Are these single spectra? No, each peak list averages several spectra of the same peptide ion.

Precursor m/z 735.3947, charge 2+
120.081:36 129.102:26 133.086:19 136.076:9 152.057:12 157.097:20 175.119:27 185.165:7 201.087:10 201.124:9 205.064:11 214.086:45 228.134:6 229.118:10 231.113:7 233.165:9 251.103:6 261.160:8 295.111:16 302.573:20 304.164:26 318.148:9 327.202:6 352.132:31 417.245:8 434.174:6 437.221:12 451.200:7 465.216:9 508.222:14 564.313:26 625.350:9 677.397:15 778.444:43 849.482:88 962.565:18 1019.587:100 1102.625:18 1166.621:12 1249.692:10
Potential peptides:
  (carb)-IFM(ox)GLATIFLER | 99%
Calculated mass: 1468.7748 Da; Intensity explained: 75%; Protein match: Succinate--CoA ligase [ADP-forming] subunit beta (sucC, P0A836); Organism: Escherichia coli
Fragment ions: y(1) (175.12) | y(3) (417.25) | y(4) (564.31) | y(5) (677.40) | y(6) (778.44) | y(7) (849.48) | y(8) (962.57) | y(9) (1019.59) | b(1) (157.10) | b(2) (304.16) | b(3) (451.20) | b(4) (508.22) | b(10) (1166.62) | y(10)-CH4SO (1102.63) | y(11)-CH4SO (1249.69) | a(1) (129.10) | int M(ox)G (205.06) | int IF-CO (233.17) | int IF (261.16) | int FM(ox) (295.11) | int M(ox)GL (318.15) | int FM(ox)G (352.13) | int FM(ox)GL (465.22) | Imm-F (120.08)

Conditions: Sample organism: Escherichia coli. Frag. method: HCD.